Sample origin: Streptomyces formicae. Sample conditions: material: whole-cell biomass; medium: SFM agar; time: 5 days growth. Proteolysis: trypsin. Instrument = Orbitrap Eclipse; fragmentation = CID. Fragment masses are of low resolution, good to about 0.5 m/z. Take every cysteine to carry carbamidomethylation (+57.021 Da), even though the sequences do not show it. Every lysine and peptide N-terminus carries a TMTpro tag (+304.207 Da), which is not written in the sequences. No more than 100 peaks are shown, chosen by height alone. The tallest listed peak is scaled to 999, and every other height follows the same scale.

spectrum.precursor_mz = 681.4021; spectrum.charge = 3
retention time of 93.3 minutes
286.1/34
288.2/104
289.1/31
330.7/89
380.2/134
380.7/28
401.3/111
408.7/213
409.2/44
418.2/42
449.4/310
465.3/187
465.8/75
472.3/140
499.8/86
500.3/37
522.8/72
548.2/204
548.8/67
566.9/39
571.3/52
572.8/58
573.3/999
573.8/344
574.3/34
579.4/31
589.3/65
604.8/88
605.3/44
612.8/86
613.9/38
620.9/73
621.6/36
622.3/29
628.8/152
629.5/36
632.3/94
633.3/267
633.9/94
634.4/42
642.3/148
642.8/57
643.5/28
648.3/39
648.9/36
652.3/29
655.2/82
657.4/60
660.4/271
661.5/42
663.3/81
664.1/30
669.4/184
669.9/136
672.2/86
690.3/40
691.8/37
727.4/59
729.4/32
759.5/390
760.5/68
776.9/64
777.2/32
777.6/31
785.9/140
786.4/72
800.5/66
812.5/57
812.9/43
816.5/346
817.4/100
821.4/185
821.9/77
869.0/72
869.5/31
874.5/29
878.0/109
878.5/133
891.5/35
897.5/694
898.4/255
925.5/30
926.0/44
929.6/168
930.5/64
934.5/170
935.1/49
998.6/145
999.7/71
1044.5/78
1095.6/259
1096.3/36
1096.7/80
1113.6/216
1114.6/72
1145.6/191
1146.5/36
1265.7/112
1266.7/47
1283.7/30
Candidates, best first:
  IGNAVGLDTPASAVALLR | 99%
Modifications: only the fixed ones
Molecular formula: C84[13C]7H157N23[15N]2O27
Theoretical neutral mass: 2041.1856 Da
Matched intensity: 64%
Observed mass: 2041.184 Da
Order not fixed by the main ion series: G2-N3, S12-V14
Peaks accounted for: 573.3 b9++, 897.5 y9+, 759.5 b5+, 816.5 b6+, 449.4 y9++, 660.4 b4+, 633.3 y13-H2O++, 1095.6 y11-H2O+, 898.4 y9+ isotope, 1113.6 y11+, 408.7 b6++, 1145.6 b9+, 465.3 b7++, 821.4 b15++, 934.5 b17++, 929.6 b7+, 998.6 y10+, 472.3 y4+, 785.9 b14++, 380.2 b5++, 878.5 b16++, 1265.7 y13-H2O+, 401.3 y3+, 288.2 y2+, 817.4 b6+ isotope, 330.7 b4++, 499.8 y10++, 612.8 b10-H2O++, 1114.6 y11+ isotope, 999.7 y10+ isotope, 760.5 b5+ isotope, 800.5 y8+, 589.3 b3+, 930.5 b7+ isotope, 657.4 b11++, 661.5 b4+ isotope, 418.2 b1+, 1146.5 b9+ isotope, 729.4 y7+, 1283.7 y13+